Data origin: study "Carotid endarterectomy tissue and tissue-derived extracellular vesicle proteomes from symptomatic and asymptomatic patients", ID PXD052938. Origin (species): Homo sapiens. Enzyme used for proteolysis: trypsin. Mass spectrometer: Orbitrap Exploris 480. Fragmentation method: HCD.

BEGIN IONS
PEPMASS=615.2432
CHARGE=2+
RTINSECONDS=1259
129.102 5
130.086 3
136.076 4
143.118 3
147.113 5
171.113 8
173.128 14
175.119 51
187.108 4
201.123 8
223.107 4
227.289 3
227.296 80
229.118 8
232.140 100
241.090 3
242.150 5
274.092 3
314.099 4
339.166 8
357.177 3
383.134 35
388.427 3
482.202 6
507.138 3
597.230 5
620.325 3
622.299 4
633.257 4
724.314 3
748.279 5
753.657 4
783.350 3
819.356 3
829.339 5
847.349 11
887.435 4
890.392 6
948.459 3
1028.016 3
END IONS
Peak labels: a_2 at 143.118; b_2 at 171.113; y_1 at 175.119; y_2 at 232.140; b_3 at 242.150; b_4-H2O at 339.166; b_4 at 357.177; y_3 at 383.134; y_4 at 482.202; DM(ox)ED internal at 507.138; y_5 at 597.230; b_6 at 633.257; b_7 at 748.279; b_8-CH4SO at 783.350; a_8 at 819.356; b_8-H2O at 829.339; b_8 at 847.349
Possible sequences:
  LGADM(ox)EDVC(triox)GR: probable, 85%
  something unlisted: outside chance, 15%
Modified residues: oxidation on M5 and trioxidation on C9 | Monoisotopic mass: 1228.4700 Da | Bond coverage: 8 of 10 | Source protein: Apolipoprotein E (APOE, P02649) | Location: 122-132